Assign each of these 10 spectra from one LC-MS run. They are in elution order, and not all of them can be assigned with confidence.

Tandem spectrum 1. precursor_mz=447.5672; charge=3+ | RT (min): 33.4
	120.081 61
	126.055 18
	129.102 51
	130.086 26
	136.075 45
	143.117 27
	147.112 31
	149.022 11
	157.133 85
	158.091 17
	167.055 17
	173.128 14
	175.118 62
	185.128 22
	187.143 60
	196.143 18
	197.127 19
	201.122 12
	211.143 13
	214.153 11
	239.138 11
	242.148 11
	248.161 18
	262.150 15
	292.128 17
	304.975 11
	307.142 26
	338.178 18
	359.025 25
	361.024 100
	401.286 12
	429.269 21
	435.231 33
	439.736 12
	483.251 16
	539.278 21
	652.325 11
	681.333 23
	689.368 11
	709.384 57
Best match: TVHPSSPSIPYR
How sure: 90%
Matched peaks: 136.075 (immonium Y), 158.091 (y1-NH3), 173.128 (a2), 175.118 (y1), 201.122 (b2), 338.178 (b3), 435.231 (b4)

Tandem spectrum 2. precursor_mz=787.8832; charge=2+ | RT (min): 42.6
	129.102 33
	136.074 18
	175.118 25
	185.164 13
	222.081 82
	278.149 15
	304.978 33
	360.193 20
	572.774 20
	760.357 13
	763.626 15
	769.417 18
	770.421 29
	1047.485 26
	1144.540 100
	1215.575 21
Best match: VLM[Oxidation]APPSMVSNEQR
How sure: 90%
Matched peaks: 175.118 (y1), 185.164 (a2), 360.193 (b3), 572.774 (y10^2), 1047.485 (y9), 1144.540 (y10), 1215.575 (y11)

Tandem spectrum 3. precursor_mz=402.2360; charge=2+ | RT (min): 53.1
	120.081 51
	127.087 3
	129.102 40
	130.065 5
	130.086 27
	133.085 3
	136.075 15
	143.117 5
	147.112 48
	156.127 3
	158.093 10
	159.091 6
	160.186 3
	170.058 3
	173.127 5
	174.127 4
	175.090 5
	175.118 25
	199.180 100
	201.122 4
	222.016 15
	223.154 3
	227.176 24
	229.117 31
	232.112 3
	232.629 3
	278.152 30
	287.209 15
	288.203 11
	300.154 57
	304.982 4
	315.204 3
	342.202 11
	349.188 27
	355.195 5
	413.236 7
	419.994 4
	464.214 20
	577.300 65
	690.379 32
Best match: LLLDAMK
How sure: 98%
Matched peaks: 129.102 (y1-H2O), 130.086 (y1-NH3), 147.112 (y1), 199.180 (a2), 201.122 (internal LD-CO), 227.176 (b2), 229.117 (internal LD), 278.152 (y2), 300.154 (internal LDA), 342.202 (internal LLD), 349.188 (y3), 413.236 (internal LLDA), 464.214 (y4), 577.300 (y5), 690.379 (y6)

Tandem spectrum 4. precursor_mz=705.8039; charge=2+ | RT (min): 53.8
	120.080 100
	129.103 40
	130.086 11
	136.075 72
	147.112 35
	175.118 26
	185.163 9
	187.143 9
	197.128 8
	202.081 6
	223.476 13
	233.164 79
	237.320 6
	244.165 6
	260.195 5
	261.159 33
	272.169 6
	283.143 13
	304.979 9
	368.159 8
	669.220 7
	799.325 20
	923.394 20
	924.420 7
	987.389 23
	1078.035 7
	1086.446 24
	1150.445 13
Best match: LFYGMSSEM[Oxidation]AMK
How sure: 60%
Other possibilities: LFYGMSSEMAM[Oxidation]K (25%)
Matched peaks for the leading candidate: 120.080 (immonium F), 129.103 (y1-H2O), 130.086 (y1-NH3), 136.075 (immonium Y), 147.112 (y1), 233.164 (a2), 261.159 (b2), 368.159 (internal FYG), 799.325 (y7), 923.394 (y9-CH4SO), 987.389 (y9), 1150.445 (y10)

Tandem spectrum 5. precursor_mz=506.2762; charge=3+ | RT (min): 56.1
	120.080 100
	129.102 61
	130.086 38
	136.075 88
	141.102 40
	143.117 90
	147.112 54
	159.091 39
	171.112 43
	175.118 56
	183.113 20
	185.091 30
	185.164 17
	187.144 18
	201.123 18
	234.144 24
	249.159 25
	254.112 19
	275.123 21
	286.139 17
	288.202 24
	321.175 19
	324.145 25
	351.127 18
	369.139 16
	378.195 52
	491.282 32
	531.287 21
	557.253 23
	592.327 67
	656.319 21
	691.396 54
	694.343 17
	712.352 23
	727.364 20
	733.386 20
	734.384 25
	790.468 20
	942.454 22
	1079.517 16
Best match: AVDPSSVAVVTLGSSK
How sure: 99%
Matched peaks: 129.102 (y1-H2O), 130.086 (y1-NH3), 143.117 (a2), 147.112 (y1), 171.112 (b2), 183.113 (internal VT-H2O), 185.091 (internal PS), 201.123 (internal VT), 234.144 (y2), 286.139 (b3), 321.175 (y3), 378.195 (y4), 491.282 (y5), 557.253 (b6), 592.327 (y6), 656.319 (b7), 691.396 (y7), 727.364 (b8), 790.468 (y8)

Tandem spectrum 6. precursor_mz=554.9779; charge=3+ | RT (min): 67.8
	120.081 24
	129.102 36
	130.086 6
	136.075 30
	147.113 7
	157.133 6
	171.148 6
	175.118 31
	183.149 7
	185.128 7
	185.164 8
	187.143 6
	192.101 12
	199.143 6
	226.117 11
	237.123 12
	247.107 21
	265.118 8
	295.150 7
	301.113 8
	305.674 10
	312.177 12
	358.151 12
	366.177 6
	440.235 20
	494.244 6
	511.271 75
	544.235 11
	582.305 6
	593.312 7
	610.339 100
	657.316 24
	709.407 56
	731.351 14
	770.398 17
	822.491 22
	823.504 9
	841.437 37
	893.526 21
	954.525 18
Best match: DKGQDLLALVVAQHR
How sure: 95%
Other possibilities: KDGQDLLALVVAQHR (5%)
Matched peaks for the leading candidate: 157.133 (internal LA-CO), 171.148 (internal VV-CO), 175.118 (y1), 185.128 (internal LA), 199.143 (internal VV), 226.117 (b2-H2O), 295.150 (y2-NH3), 301.113 (internal GQD), 305.674 (y5^2), 312.177 (y2), 440.235 (y3), 494.244 (y4-NH3), 511.271 (y4), 544.235 (b5), 593.312 (y5-NH3), 610.339 (y5), 657.316 (b6), 709.407 (y6), 770.398 (b7), 822.491 (y7), 841.437 (b8), 893.526 (y8), 954.525 (b9)

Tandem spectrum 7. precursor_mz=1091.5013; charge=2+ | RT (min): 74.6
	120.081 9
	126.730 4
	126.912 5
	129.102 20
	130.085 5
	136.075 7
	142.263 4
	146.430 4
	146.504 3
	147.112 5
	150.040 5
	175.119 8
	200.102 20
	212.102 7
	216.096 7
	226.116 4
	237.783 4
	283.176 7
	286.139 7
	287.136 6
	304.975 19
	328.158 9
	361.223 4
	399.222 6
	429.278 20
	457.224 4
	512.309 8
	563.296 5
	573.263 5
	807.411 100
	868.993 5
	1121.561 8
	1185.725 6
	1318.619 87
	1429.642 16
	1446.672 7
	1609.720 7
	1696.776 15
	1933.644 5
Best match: AQQSASYQPMPADPFAMVSR
How sure: 99%
Matched peaks: 120.081 (immonium F), 136.075 (immonium Y), 175.119 (y1), 200.102 (b2), 216.096 (internal QS), 226.116 (internal QP), 328.158 (b3), 361.223 (y3), 563.296 (y5), 573.263 (b6), 807.411 (y7), 1318.619 (y12), 1429.642 (y13-NH3), 1446.672 (y13), 1609.720 (y14), 1696.776 (y15)

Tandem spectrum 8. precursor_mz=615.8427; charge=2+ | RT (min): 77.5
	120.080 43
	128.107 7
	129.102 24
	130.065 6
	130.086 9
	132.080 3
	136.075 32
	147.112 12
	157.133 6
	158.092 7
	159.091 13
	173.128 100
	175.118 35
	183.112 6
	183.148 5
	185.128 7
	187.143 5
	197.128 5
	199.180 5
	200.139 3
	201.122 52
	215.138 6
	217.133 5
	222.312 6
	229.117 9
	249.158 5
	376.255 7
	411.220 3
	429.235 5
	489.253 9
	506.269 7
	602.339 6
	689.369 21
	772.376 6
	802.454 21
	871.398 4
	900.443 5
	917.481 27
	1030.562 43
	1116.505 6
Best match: TVLDLSLQWR
How sure: 99%
Matched peaks: 158.092 (y1-NH3), 159.091 (immonium W), 173.128 (a2), 175.118 (y1), 183.112 (b2-H2O), 201.122 (b2), 229.117 (internal LD), 411.220 (b4-H2O), 429.235 (b4), 489.253 (y3), 602.339 (y4), 689.369 (y5), 802.454 (y6), 917.481 (y7), 1030.562 (y8)

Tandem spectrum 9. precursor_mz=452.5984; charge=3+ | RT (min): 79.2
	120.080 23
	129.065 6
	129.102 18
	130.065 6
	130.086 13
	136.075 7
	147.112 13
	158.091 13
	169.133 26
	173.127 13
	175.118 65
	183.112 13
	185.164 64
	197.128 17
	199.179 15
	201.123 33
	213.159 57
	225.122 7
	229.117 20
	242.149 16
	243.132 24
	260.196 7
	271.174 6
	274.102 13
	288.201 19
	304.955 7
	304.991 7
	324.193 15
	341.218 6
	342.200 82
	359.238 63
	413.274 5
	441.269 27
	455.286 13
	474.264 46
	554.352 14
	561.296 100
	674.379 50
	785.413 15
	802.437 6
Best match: VLEVLQLSDALR
How sure: 99%
Matched peaks: 158.091 (y1-NH3), 173.127 (internal LS-CO), 175.118 (y1), 183.112 (internal LS-H2O), 185.164 (a2), 201.123 (internal LS), 213.159 (b2), 225.122 (internal LE-H2O), 229.117 (internal EV), 242.149 (internal LQ), 243.132 (internal LE), 271.174 (y2-NH3), 274.102 (internal SDA), 288.201 (y2), 324.193 (b3-H2O), 341.218 (internal VLQ), 342.200 (b3), 359.238 (y3), 413.274 (a4), 441.269 (b4), 455.286 (internal LEVL), 474.264 (y4), 554.352 (b5), 561.296 (y5), 674.379 (y6), 785.413 (y7-NH3), 802.437 (y7)

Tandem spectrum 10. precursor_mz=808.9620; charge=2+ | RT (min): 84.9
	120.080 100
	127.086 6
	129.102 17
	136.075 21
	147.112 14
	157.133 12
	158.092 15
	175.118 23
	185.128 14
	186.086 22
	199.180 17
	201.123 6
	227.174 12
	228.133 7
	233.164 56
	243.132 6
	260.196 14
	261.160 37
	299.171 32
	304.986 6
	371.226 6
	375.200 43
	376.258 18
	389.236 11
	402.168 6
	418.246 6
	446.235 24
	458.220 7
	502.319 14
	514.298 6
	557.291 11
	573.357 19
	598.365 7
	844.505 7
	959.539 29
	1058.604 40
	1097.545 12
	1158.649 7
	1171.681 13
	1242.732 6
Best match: FLNALVDSAIALEIK
How sure: 99%
Matched peaks: 120.080 (immonium F), 129.102 (y1-H2O), 147.112 (y1), 157.133 (internal AL-CO), 158.092 (internal NA-CO), 185.128 (internal AL), 186.086 (internal NA), 228.133 (internal LN), 233.164 (a2), 243.132 (internal LE), 260.196 (y2), 261.160 (b2), 299.171 (internal LNA), 371.226 (y3-H2O), 375.200 (b3), 389.236 (y3), 446.235 (b4), 502.319 (y4), 573.357 (y5), 844.505 (y8), 959.539 (y9), 1058.604 (y10), 1171.681 (y11), 1242.732 (y12)

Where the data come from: Sample species: Mus musculus. Recorded for this sample: material: male germ cells; fraction: fraction 4. Proteolytic enzyme: trypsin. Acquired on Q Exactive HF with HCD.